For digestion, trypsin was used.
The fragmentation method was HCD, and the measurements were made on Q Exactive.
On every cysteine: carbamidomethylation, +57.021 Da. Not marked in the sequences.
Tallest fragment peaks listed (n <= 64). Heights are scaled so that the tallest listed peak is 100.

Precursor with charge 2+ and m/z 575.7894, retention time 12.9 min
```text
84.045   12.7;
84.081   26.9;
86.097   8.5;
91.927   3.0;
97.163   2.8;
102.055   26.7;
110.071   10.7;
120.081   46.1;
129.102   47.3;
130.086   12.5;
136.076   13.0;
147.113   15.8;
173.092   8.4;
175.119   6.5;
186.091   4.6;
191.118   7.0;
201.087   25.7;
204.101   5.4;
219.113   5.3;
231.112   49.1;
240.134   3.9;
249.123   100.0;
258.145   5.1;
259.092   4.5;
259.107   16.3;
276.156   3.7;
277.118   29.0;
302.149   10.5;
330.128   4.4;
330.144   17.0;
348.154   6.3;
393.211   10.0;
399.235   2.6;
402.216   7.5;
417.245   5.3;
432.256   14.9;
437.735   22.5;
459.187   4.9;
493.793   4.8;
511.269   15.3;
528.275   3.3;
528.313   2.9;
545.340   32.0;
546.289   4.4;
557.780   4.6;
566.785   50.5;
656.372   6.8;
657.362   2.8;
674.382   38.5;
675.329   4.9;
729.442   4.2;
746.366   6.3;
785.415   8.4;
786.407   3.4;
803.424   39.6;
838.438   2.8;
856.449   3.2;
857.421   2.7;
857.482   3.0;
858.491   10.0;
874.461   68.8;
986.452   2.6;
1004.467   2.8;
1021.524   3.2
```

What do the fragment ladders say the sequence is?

The 2+ precursor at m/z 575.7894 corresponds to a neutral mass of 1149.564 Da.

y ladder from the C-terminus, baseline water + proton = 19.018:
y1 147.113: +128.095 = K
y2 276.156: +129.043 = E
y3 432.256: +156.100 = R
y4 545.340: +113.084 = L/I
y5 674.382: +129.042 = E
y6 803.424: +129.042 = E
y7 874.461: +71.037 = A
y8 1021.524: +147.063 = F
Last y -> MH+ (whole peptide): 129.05 = E

b series (read from the N-terminus; start 1.007, a proton):
b2 277.118: +276.111 = perhaps E + F (order unknown)
b3 348.154: +71.036 = A
b(n) 1004.467: +656.313 = an unresolved gap
From the last b ion to the whole peptide (MH+ - H2O): 128.09 = K

The peptide matched here is EFAEELREK; its mass is calculated as 1149.567 Da. Caveat: nothing in these steps tells L from I.

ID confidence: confident
Fragment assignments:
- 84.045: Imm-E-H2O
- 84.081: Imm-K-NH3
- 86.097: Imm-L/I
- 102.055: a1
- 120.081: Imm-F
- 129.102: y1-H2O
- 130.086: y1-NH3
- 147.113: y1
- 173.092: AE-CO internal
- 191.118: FA-CO internal
- 201.087: AE internal
- 219.113: FA internal
- 249.123: a2
- 258.145: y2-H2O
- 259.092: EE internal
- 259.107: b2-H2O
- 276.156: y2
- 277.118: b2
- 330.128: AEE internal
- 330.144: b3-H2O
- 348.154: b3
- 393.211: y6-H2O 2+
- 399.235: ELR internal
- 402.216: y6 2+
- 432.256: y3
- 437.735: y7 2+
- 459.187: b4-H2O
- 511.269: y8 2+
- 528.275: EELR internal
- 528.313: y4-NH3
- 545.340: y4
- 566.785: parent-H2O 2+
- 656.372: y5-H2O
- 657.362: y5-NH3
- 674.382: y5
- 785.415: y6-H2O
- 803.424: y6
- 856.449: y7-H2O
- 857.421: b7-H2O
- 874.461: y7
- 986.452: b8-H2O
- 1004.467: b8
- 1021.524: y8